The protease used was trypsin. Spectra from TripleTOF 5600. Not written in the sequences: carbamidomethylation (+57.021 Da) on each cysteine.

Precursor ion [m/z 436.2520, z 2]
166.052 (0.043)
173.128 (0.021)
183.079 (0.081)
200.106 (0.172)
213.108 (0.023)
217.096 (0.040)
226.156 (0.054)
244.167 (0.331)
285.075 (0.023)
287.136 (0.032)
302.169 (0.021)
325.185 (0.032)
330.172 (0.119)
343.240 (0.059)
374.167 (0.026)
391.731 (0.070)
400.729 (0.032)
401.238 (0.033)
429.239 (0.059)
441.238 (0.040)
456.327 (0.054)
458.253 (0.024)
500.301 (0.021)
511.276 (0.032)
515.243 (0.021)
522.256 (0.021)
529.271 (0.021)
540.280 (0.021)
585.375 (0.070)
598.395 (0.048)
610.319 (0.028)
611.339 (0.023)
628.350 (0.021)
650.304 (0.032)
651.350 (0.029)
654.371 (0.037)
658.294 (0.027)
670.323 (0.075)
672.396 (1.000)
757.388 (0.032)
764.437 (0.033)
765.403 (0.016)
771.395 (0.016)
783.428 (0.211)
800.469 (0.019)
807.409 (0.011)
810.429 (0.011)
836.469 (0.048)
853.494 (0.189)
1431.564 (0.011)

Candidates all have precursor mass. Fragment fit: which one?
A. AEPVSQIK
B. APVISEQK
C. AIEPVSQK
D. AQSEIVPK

D

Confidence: high
Labelled peaks:
* 672.396 = y6
* 244.167 = y2
* 783.428 = y7-17
* 200.106 = b2
* 330.172 = internal SEI
* 183.079 = b2-17
* 585.375 = y5
* 391.731 = y7-18^2
* 343.240 = y3
* 429.239 = internal SEIV
* 226.156 = y2-18
* 456.327 = y4
* 654.371 = y6-18
* 400.729 = y7^2
* 287.136 = b3
* 610.319 = b6-18
* 529.271 = b5
* 800.469 = y7